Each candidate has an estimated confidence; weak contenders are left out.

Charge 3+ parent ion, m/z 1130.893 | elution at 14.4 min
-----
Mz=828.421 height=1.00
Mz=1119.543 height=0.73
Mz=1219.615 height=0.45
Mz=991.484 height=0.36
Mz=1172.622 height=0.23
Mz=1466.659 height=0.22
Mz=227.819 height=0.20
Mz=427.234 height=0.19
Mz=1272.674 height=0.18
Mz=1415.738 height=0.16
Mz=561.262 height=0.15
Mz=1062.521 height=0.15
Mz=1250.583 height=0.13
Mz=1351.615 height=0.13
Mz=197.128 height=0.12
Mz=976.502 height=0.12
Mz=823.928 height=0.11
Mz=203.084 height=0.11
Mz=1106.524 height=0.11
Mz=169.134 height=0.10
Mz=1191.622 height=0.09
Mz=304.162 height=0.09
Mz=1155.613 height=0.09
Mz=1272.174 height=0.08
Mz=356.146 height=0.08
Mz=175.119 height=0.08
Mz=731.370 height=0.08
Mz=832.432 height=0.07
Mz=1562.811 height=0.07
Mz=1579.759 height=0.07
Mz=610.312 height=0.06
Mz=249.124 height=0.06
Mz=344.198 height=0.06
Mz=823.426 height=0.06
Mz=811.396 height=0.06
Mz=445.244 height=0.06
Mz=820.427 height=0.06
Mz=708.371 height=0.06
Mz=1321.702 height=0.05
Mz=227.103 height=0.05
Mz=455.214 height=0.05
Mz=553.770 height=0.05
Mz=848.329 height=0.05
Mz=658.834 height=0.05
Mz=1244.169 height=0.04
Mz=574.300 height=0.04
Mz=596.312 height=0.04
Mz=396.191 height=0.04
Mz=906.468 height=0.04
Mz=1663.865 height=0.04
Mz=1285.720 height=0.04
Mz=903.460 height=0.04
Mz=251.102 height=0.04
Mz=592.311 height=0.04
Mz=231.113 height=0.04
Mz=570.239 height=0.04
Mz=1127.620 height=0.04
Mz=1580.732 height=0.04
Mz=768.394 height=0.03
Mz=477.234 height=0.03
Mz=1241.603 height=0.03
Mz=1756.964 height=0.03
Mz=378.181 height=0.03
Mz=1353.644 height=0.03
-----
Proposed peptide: LLDM[+15.9949]AERFNLPVFTFIDTMGAYPGIGAEER with an M+1 precursor [90%]
PTMs: oxidation on M4 | Calculated mass: 3388.6472 Da | Residues whose order the peaks leave open: L1-N9, F15-I16, D17-T18, G24-I25, G26-E28
Assigned peaks:
-----
Mz=828.421 height=1.00 ann=y8
Mz=1119.543 height=0.73 ann=y11
Mz=1219.615 height=0.45 ann=b10
Mz=991.484 height=0.36 ann=y9
Mz=1172.622 height=0.23 ann=n/a
Mz=1466.659 height=0.22 ann=y14
Mz=227.819 height=0.20 ann=n/a
Mz=427.234 height=0.19 ann=n/a
Mz=1272.674 height=0.18 ann=n/a
Mz=1415.738 height=0.16 ann=b12
Mz=561.262 height=0.15 ann=y5
Mz=1062.521 height=0.15 ann=y10
Mz=1250.583 height=0.13 ann=y12
Mz=1351.615 height=0.13 ann=n/a
Mz=197.128 height=0.12 ann=int. PV
Mz=976.502 height=0.12 ann=n/a
Mz=823.928 height=0.11 ann=b14-H2O 2+ iso1
Mz=203.084 height=0.11 ann=n/a
Mz=1106.524 height=0.11 ann=b9
Mz=169.134 height=0.10 ann=int. PV-CO
Mz=1191.622 height=0.09 ann=a10
Mz=304.162 height=0.09 ann=y2
Mz=1155.613 height=0.09 ann=b10-CH4SO
Mz=1272.174 height=0.08 ann=n/a
Mz=356.146 height=0.08 ann=n/a
Mz=175.119 height=0.08 ann=y1
Mz=731.370 height=0.08 ann=y7
Mz=832.432 height=0.07 ann=b14 2+
Mz=1562.811 height=0.07 ann=b13
Mz=1579.759 height=0.07 ann=n/a
Mz=610.312 height=0.06 ann=b10 2+
Mz=249.124 height=0.06 ann=int. FT
Mz=344.198 height=0.06 ann=int. PVF
Mz=823.426 height=0.06 ann=b14-H2O 2+
Mz=811.396 height=0.06 ann=y8-NH3
Mz=445.244 height=0.06 ann=int. PVFT
Mz=820.427 height=0.06 ann=n/a
Mz=708.371 height=0.06 ann=b12 2+
Mz=1321.702 height=0.05 ann=n/a
Mz=227.103 height=0.05 ann=n/a
Mz=455.214 height=0.05 ann=n/a
Mz=553.770 height=0.05 ann=b9 2+
Mz=848.329 height=0.05 ann=n/a
Mz=658.834 height=0.05 ann=b11 2+
Mz=1244.169 height=0.04 ann=n/a
Mz=574.300 height=0.04 ann=n/a
Mz=596.312 height=0.04 ann=n/a
Mz=396.191 height=0.04 ann=int. FTF
Mz=906.468 height=0.04 ann=n/a
Mz=1663.865 height=0.04 ann=b14
Mz=1285.720 height=0.04 ann=n/a
Mz=903.460 height=0.04 ann=n/a
Mz=251.102 height=0.04 ann=n/a
Mz=592.311 height=0.04 ann=int. PVFTF
Mz=231.113 height=0.04 ann=int. FT-H2O
Mz=570.239 height=0.04 ann=n/a
Mz=1127.620 height=0.04 ann=n/a
Mz=1580.732 height=0.04 ann=n/a
Mz=768.394 height=0.03 ann=n/a
Mz=477.234 height=0.03 ann=int. TFID
Mz=1241.603 height=0.03 ann=n/a
Mz=1756.964 height=0.03 ann=n/a
Mz=378.181 height=0.03 ann=int. FTF-H2O
Mz=1353.644 height=0.03 ann=n/a
-----

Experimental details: The enzyme used for digestion was trypsin. Analysis was carried out on Orbitrap Exploris 240.